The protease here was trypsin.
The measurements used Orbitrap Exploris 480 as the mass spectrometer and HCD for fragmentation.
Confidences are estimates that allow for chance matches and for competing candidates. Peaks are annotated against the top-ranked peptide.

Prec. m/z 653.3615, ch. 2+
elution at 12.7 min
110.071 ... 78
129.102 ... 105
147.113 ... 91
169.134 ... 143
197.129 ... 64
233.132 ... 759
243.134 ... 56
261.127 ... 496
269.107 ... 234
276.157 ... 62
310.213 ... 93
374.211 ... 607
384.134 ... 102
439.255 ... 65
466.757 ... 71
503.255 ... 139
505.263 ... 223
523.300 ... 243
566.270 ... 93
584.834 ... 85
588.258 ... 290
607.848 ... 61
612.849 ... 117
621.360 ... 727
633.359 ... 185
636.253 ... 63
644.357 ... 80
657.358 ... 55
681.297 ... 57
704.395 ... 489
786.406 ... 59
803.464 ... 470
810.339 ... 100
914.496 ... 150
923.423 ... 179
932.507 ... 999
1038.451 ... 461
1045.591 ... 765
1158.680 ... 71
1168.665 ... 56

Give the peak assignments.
{"147.11": "y1+", "276.16": "y2+", "505.26": "y4+", "633.36": "y5+", "704.40": "y6+", "803.46": "y7+", "932.51": "y8+", "466.76": "y8++", "1045.59": "y9+", "523.30": "y9++", "1158.68": "y10+", "261.13": "b2+", "374.21": "b3+", "503.26": "b4+", "129.10": "y1-H2O+", "914.50": "y8-H2O+", "197.13": "b2-CH4SO+", "310.21": "b3-CH4SO+", "439.26": "b4-CH4SO+", "233.13": "a2+", "621.36": "prec-CH4SO++", "644.36": "prec-H2O++", "243.13": "IE internal"}

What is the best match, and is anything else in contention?
M[Oxidation]LIEVAKTQEK 0.99
Likely co-fragmented peptide: MHDLEDNGYGR/2 at m/z 653.78, with b2+ 269.11, b3+ 384.13, y5+ 566.27, y6+ 681.30, y7+ 810.34, y8+ 923.42, y9+ 1038.45